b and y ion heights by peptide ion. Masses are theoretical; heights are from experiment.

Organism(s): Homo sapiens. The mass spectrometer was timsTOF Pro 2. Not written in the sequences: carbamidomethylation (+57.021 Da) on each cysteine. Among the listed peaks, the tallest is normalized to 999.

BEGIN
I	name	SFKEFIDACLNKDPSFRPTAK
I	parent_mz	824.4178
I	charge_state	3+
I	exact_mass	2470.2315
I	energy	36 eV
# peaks
452.256  409 (y8++)
492.245  243 (b4)
549.750  417 (b9++)
630.838  552 (y11++)
639.314  270 (b5)
727.361  532 (b12++)
784.874  999 (b13++)
802.914  390 (y14++)
806.452  336 (y7)
867.425  343 (b7)
903.505  174 (y8)
916.970  382 (y16++)
938.462  35 (b8)
990.504  366 (y17++)
1018.532  305 (y9)
1055.025  347 (y18++)
1119.073  532 (y19++)
1146.627  204 (y10)
1211.577  147 (b10)
1260.670  239 (y11)
END

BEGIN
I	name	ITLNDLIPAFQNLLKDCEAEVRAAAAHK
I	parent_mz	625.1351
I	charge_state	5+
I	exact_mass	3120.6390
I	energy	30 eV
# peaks
412.248  699 (y8++)
557.293  622 (b5)
656.825  685 (y12++)
670.377  713 (b6)
714.338  461 (y13++)
724.421  880 (y7)
948.491  999 (y17++)
1012.521  468 (y18++)
1121.573  377 (y20++)
1170.100  740 (y21++)
END

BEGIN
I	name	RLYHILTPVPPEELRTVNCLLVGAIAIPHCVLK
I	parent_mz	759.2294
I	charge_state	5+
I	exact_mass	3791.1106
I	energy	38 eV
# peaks
285.661  539 (b4++)
328.681  442 (y5++)
342.203  432 (b5++)
377.207  421 (y6++)
433.256  278 (b3)
433.749  435 (y7++)
449.269  878 (b7++)
497.795  731 (b8++)
519.296  428 (y4)
547.329  557 (b9++)
570.315  903 (b4)
639.374  518 (y12++)
656.355  289 (y5)
683.399  350 (b5)
708.904  467 (b12++)
753.408  999 (y6)
773.425  378 (b13++)
796.483  353 (b6)
866.492  175 (y7)
889.494  464 (y16++)
897.531  546 (b7)
937.529  325 (y8)
958.541  303 (b16++)
1050.613  318 (y9)
1065.097  153 (b18++)
1093.652  321 (b9)
1121.650  153 (y10)
1145.112  161 (b19++)
1178.671  332 (y11)
1201.654  250 (b20++)
1258.196  300 (b21++)
1277.740  264 (y12)
1301.714  218 (y23++)
1336.241  300 (b23++)
1371.760  150 (b24++)
1463.820  300 (b26++)
1503.908  271 (y14)
END

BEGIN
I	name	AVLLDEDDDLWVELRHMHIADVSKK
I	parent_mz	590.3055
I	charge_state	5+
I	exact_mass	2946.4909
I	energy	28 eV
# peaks
284.197  836 (b3)
397.281  935 (b4)
461.308  517 (y4)
512.308  460 (b5)
576.335  404 (y5)
641.350  305 (b6)
647.372  567 (y6)
661.362  836 (y11++)
717.904  744 (y12++)
831.959  482 (y14++)
871.404  999 (b8)
897.515  673 (y8)
924.999  744 (y15++)
986.431  553 (b9)
1096.568  482 (y18++)
1165.615  581 (y10)
END

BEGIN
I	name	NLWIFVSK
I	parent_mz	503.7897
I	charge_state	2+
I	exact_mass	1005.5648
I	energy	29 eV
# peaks
228.134  346 (b2)
234.145  763 (y2)
333.213  251 (y3)
414.214  638 (b3)
480.282  506 (y4)
527.298  151 (b4)
593.366  999 (y5)
674.366  72 (b5)
773.434  245 (b6)
779.445  986 (y6)
860.466  251 (b7)
892.529  207 (y7)
END